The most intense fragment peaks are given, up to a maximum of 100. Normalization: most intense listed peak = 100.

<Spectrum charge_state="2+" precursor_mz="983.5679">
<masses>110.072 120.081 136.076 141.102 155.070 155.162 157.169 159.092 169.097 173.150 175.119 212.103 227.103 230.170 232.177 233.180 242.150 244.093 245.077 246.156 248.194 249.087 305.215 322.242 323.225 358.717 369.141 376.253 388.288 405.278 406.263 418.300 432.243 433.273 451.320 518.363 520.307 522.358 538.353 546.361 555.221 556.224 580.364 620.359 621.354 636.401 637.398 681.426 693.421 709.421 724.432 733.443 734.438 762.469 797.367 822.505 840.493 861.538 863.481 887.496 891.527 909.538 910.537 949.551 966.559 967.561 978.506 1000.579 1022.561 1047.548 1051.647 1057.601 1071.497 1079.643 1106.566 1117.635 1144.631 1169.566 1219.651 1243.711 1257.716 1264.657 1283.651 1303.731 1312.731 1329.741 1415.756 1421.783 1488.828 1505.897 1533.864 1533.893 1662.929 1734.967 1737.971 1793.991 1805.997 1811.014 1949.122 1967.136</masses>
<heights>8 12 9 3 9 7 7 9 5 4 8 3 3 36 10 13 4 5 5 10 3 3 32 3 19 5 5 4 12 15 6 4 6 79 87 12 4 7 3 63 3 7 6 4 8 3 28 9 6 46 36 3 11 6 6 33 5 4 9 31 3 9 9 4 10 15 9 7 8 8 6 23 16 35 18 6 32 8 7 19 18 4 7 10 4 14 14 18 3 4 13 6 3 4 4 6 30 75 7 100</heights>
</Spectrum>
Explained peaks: y1 (451.320) | y2 (637.398) | y3 (724.432) | y4 (887.496) | y5 (1000.579) | y6 (1057.601) | y7 (1144.631) | y8 (1257.716) | y10 (1533.864) | b1 (433.273) | b2 (546.361) | b3 (709.421) | b4 (822.505) | b5 (909.538) | b6 (966.559) | b7 (1079.643) | b9 (1329.741) | y8-H2O++ (620.359) | b5-H2O (891.527) | a1 (405.278) | a2 (518.363) | a3 (681.426) | a7 (1051.647) | imm(Y) (136.076) | imm(W) (159.092) | tag ion (305.215) | b5 M+1 (910.537)
Proposed peptides:
1. [+304.2071]-QIYLSGLYSWK[+304.2071] (confidence 99%)
Mods: a TMTpro tag on the N-terminus and a TMTpro tag on K11 | Molecular formula: C82[13C]14H146N16[15N]4O23 | Share of listed intensity explained: 48% | Cleavages seen: 10 of 10 | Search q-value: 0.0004 | Protein's organism: Python bivittatus | Precursor neutral mass: 1965.121 Da

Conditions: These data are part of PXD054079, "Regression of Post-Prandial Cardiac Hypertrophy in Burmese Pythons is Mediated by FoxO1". Organism: Python bivittatus. The sample: material: heart ventricle tissue; mixed: pooled feeding timepoints (TMT multiplex). Digestion protease: trypsin. Spectrometer: Q Exactive HF-X. Fragments with a clear isotope pattern were recalculated as singly charged ions.